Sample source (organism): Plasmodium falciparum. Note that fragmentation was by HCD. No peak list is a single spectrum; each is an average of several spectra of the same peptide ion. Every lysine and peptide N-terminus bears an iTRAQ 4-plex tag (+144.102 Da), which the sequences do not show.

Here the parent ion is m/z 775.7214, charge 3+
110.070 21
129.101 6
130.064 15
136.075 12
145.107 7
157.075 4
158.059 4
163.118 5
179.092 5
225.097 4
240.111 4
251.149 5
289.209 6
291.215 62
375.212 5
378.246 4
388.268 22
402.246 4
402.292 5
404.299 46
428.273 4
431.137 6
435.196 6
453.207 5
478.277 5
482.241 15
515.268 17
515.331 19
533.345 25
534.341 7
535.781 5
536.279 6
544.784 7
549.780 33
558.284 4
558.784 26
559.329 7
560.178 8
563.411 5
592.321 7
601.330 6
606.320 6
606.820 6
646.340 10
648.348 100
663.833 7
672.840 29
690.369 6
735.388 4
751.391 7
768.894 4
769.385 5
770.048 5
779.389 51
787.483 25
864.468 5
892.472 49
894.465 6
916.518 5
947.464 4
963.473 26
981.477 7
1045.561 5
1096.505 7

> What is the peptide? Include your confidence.
LFQDMLHSIDWM(ox)DEIK
Match probability: 0.95
Also possible: LFQDMLHSIDW(ox)MDEIK (prob. 0.05)
These differ only in where the modification sits.

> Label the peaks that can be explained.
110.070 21 imm H
129.101 6 unassigned
130.064 15 unassigned
136.075 12 unassigned
145.107 7 whole tag
157.075 4 unassigned
158.059 4 unassigned
163.118 5 unassigned
179.092 5 unassigned
225.097 4 internal HS
240.111 4 unassigned
251.149 5 internal LH
289.209 6 unassigned
291.215 62 y1
375.212 5 unassigned
378.246 4 unassigned
388.268 22 unassigned
402.246 4 unassigned
402.292 5 unassigned
404.299 46 y2
428.273 4 unassigned
431.137 6 unassigned
435.196 6 unassigned
453.207 5 internal HSID
478.277 5 unassigned
482.241 15 y6-H2O 2+
515.268 17 b7 2+
515.331 19 y3-H2O
533.345 25 y3
534.341 7 y3 isotope
535.781 5 unassigned
536.279 6 unassigned
544.784 7 unassigned
549.780 33 b8-H2O 2+
558.284 4 unassigned
558.784 26 b8 2+
559.329 7 unassigned
560.178 8 unassigned
563.411 5 unassigned
592.321 7 unassigned
601.330 6 unassigned
606.320 6 b9-H2O 2+
606.820 6 b9-H2O 2+ isotope
646.340 10 unassigned
648.348 100 b4
663.833 7 b10-H2O 2+
672.840 29 b10 2+
690.369 6 unassigned
735.388 4 unassigned
751.391 7 a5
768.894 4 unassigned
769.385 5 unassigned
770.048 5 p-NH3 3+
779.389 51 b5
787.483 25 unassigned
864.468 5 a6
892.472 49 b6
894.465 6 unassigned
916.518 5 unassigned
947.464 4 unassigned
963.473 26 y6-H2O
981.477 7 y6
1045.561 5 unassigned
1096.505 7 y7

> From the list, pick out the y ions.
y1, y2, y3, y6 and y7.

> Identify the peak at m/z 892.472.
The identity of the m/z 892.472 peak is b6: the first 6 residues (LFQDML), charge 1+.